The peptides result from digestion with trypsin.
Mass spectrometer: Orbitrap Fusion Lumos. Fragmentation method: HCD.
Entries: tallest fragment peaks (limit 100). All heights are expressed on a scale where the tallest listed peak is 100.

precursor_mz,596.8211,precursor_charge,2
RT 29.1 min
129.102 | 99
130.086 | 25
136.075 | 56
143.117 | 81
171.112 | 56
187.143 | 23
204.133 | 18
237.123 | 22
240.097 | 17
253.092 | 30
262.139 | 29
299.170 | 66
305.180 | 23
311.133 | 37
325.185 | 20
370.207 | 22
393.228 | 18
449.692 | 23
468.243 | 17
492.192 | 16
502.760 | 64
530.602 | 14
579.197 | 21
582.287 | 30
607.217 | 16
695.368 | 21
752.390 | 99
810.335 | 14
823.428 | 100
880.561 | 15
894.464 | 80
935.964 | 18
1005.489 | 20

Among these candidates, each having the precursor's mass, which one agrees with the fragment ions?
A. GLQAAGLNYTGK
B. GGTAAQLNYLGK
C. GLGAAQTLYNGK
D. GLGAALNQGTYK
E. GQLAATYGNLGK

GLQAAGLNYTGK, listed as A. Count of matched b and y ions: 11 for A, 1 for B, 7 for C, 6 for D and 6 for E.

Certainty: confident, 99%
Peak labels: [(129.102, "y1-H2O"), (130.086, "y1-NH3"), (136.075, "immonium Y"), (143.117, "a2"), (171.112, "b2"), (204.133, "y2"), (299.170, "b3"), (305.180, "y3"), (370.207, "b4"), (468.243, "y4"), (502.760, "y10-H2O(2+)"), (582.287, "y5"), (695.368, "y6"), (752.390, "y7"), (823.428, "y8"), (894.464, "y9"), (1005.489, "y10-NH3")]